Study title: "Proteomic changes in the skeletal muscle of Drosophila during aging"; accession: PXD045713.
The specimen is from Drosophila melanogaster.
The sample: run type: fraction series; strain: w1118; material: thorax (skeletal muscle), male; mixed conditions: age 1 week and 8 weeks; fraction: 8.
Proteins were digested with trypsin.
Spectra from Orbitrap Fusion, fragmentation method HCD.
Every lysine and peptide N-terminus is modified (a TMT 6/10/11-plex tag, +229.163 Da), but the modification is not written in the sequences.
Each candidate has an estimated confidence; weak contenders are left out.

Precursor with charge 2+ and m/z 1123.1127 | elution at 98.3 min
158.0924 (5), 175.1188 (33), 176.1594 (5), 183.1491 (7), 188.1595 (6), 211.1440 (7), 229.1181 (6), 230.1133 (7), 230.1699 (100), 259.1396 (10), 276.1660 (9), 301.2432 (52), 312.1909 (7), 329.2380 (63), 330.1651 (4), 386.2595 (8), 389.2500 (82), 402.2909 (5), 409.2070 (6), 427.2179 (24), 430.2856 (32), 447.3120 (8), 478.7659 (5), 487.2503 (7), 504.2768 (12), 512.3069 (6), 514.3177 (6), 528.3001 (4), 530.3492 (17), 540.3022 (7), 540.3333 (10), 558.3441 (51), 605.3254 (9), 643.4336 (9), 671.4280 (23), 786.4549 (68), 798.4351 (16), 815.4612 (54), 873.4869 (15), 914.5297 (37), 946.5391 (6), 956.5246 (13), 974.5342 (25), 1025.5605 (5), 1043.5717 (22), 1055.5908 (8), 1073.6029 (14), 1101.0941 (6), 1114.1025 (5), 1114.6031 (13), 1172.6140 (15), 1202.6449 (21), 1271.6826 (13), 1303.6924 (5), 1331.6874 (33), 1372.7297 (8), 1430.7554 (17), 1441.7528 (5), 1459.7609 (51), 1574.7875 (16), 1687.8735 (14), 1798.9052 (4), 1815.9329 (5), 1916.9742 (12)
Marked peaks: 158.0924 is y1-NH3 | 175.1188 is y1 | 183.1491 is int. PL-CO | 211.1440 is int. PL | 229.1181 is int. LD | 230.1133 is int. TQ | 230.1699 is intact tag | 259.1396 is y2-NH3 | 276.1660 is y2 | 301.2432 is a1 | 312.1909 is int. PLT | 329.2380 is b1 | 330.1651 is int. TVE | 389.2500 is y3 | 402.2909 is a2 | 427.2179 is int. PLTD | 430.2856 is b2 | 487.2503 is y4-NH3 | 504.2768 is y4 | 530.3492 is a3 | 540.3022 is int. PLTDI | 540.3333 is b3-H2O | 558.3441 is b3 | 605.3254 is y5 | 643.4336 is a4 | 671.4280 is b4 | 786.4549 is b5 | 798.4351 is y7-NH3 | 815.4612 is y7 | 873.4869 is b6 | 914.5297 is y8 | 946.5391 is a7 | 956.5246 is b7-H2O | 974.5342 is b7 | 1025.5605 is y9-H2O | 1043.5717 is y9 | 1055.5908 is b8-H2O | 1073.6029 is b8 | 1114.1025 is prec-H2O^2+ | 1114.6031 is prec-NH3^2+ | 1172.6140 is y10 | 1202.6449 is b9 | 1271.6826 is y11 | 1303.6924 is a10 | 1331.6874 is b10 | 1372.7297 is y12 | 1430.7554 is b11 | 1441.7528 is y13-H2O | 1459.7609 is y13 | 1574.7875 is y14 | 1687.8735 is y15 | 1798.9052 is y16-NH3 | 1815.9329 is y16 | 1916.9742 is y17
Top hit: VTQLDSTVEEVPLTDITR
How sure: confident, 99%
Other contenders: none found
Mods: only the fixed ones; Monoisotopic mass: 2244.2052 Da; Mass error: +2.5 ppm; Share of listed intensity explained: 95%; Bonds covered: 16 of 17; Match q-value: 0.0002; Precursor neutral mass: 2244.211 Da; Residues whose order the peaks leave open: P12-L13